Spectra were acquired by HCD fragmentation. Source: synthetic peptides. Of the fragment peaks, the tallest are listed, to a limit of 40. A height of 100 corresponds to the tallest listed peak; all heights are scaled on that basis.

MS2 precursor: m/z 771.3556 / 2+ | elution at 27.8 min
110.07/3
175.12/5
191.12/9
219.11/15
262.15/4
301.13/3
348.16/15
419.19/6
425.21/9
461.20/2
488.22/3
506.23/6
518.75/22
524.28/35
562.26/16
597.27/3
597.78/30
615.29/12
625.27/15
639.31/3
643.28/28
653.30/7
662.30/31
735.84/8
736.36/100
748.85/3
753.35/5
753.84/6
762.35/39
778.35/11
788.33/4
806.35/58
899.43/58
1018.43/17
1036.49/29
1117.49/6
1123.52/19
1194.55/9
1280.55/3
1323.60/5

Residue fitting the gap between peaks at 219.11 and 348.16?
Taking the difference yields 129.05, in agreement with glutamate (E), residue mass 129.04.

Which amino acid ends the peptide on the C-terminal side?
Arginine (R)

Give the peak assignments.
175.12 -> y1 | 262.15 -> y2 | 425.21 -> y3 | 524.28 -> y4 | 639.31 -> y5 | 736.36 -> y6 | 899.43 -> y7 | 1036.49 -> y8 | 518.75 -> y8++ | 1123.52 -> y9 | 562.26 -> y9++ | 1194.55 -> y10 | 597.78 -> y10++ | 1323.60 -> y11 | 662.30 -> y11++ | 735.84 -> y12++ | 219.11 -> b2 | 348.16 -> b3 | 419.19 -> b4 | 506.23 -> b5 | 643.28 -> b6 | 806.35 -> b7 | 1018.43 -> b9 | 1117.49 -> b10 | 1280.55 -> b11 | 653.30 -> y11-H2O++ | 488.22 -> b5-H2O | 625.27 -> b6-H2O | 788.33 -> b7-H2O | 191.12 -> a2 | 615.29 -> a6 | 778.35 -> a7 | 762.35 -> p-H2O++ | 301.13 -> internal HY | 110.07 -> imm(H)

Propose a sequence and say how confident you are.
{"AFEASHYPDVYSR": "99%"}

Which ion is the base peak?
m/z 736.36, ion y6, the last 6 residues (PDVYSR), charge 1+.

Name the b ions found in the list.
b2, b3, b4, b5, b6, b7, b9, b10 and b11.

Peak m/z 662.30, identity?
mz=662.30; ion=y11++; description=the last 11 residues (EASHYPDVYSR), charge 2+